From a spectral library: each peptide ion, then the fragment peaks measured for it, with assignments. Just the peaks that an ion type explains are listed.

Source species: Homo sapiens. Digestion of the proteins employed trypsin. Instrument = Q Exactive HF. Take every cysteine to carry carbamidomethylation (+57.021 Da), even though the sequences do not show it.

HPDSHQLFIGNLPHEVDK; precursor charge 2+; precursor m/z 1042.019
    147.112 / 6 y1
    207.124 / 6 a2
    235.118 / 100 b2
    332.134 / 51 b3-H2O
    350.146 / 13 b3
    361.206 / 12 y3
    364.160 / 21 int PHE
    437.179 / 5 b4
    463.231 / 13 int PHEV
    468.182 / 6 int DSHQ
    490.247 / 22 y4
    565.237 / 15 int PDSHQ
    578.254 / 21 int PHEVD
    627.319 / 13 y5
    678.321 / 6 int PDSHQL
    702.296 / 12 b6
    706.356 / 7 y6-H2O
    724.360 / 84 y6
    815.380 / 13 b7
    837.449 / 10 y7
    861.911 / 6 b15^2
    962.447 / 16 b8
    968.964 / 5 b17^2
    973.487 / 19 y17^2
    1008.506 / 34 y9
    1033.013 / 32 prec-H2O^2
    1075.532 / 13 b9
    1121.593 / 14 y10
    1132.539 / 6 b10
    1228.595 / 5 b11-H2O
    1246.585 / 5 b11
    1268.674 / 22 y11
    1341.666 / 17 b12-H2O
    1359.677 / 31 b12
    1381.743 / 17 y12
    1492.750 / 6 y13-NH3
    1509.793 / 10 y13
    1733.880 / 14 y15
    1734.888 / 17 y15 M+1
    1831.885 / 6 y16-NH3
    1848.916 / 6 y16
    1849.921 / 10 y16 M+1
Confidence in the match: 0.99